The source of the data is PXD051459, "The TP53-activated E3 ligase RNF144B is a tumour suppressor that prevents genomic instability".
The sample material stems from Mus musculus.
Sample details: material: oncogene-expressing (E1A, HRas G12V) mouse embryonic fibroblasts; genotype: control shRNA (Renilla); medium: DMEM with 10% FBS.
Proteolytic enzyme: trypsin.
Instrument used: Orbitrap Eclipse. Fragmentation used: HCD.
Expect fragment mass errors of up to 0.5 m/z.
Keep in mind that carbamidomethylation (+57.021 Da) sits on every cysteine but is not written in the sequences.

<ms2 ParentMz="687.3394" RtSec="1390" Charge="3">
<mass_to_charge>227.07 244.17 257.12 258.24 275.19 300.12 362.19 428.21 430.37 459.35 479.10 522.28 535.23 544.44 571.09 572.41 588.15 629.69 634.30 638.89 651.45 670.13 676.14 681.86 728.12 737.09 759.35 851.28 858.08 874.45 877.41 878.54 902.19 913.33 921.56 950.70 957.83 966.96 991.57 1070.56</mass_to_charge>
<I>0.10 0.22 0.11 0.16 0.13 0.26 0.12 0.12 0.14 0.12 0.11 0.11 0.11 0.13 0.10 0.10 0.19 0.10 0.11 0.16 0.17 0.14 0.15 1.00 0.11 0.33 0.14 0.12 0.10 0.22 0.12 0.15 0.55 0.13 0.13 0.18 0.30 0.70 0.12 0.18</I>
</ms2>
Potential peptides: {"KETARPGFEAVDGNPETNK": "99%"}
Modified residues: none; Formula: C87H138N26O32; Precursor error: -0.3 ppm; Intensity explained: 45%; Bond coverage: 8 of 18; Stretches of unproven order: R5-V11, G13-N14, P15-E16, T17-K19
Ions assigned:
- y2-NH3, 244.17
- b2, 258.24
- y3, 362.19
- b4, 430.37
- b10^2+ or y15^3+, 544.44
- y5, 588.15
- b18^3+ or y18-H2O^3+, 638.89
- b12^2+, 651.45
- b14-H2O^2+, 728.12
- b14^2+, 737.09
- y7, 759.35
- y16^2+, 851.28
- y8, 874.45
- y17^2+, 902.19
- y18^2+, 966.96